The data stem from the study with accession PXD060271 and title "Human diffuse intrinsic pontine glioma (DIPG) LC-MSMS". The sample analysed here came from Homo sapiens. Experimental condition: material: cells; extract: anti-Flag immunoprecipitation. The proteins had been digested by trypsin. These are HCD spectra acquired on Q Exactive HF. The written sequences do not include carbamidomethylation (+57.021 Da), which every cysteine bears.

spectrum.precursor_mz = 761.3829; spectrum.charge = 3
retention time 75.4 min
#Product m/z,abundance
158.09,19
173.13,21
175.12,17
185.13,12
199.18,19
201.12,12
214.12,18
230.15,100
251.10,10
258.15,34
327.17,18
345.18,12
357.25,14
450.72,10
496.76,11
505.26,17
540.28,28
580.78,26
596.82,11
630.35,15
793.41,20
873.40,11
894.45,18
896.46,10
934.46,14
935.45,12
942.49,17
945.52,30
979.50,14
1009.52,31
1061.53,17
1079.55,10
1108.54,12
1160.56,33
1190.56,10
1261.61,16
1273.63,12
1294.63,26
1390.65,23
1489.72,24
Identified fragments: y1-17 = 158.09, y1 = 175.12, y8^2+ = 505.26, b10^2+ = 580.78, y15^2+ = 894.45, b8 = 934.46, y8-64 = 945.52, y8 = 1009.52, b10 = 1160.56, b11 = 1273.63
Suggested sequence: [Acetyl]-AFPHRPDAPELPDFSM[Oxidation]LKR [probable, 90%]
Modifications: acetylation on the N-terminus and oxidation on M16
Calculated mass: 2281.1314 Da
Precursor error: -2.0 ppm
Cleavages seen: 5 of 18
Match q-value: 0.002
Protein: Vacuolar protein sorting-associated protein 33B (VPS33B, Q9H267)
Protein positions: 2-20
Order not fixed by the main ion series: A1-H4, R5-A8, P9-E10, P12-K18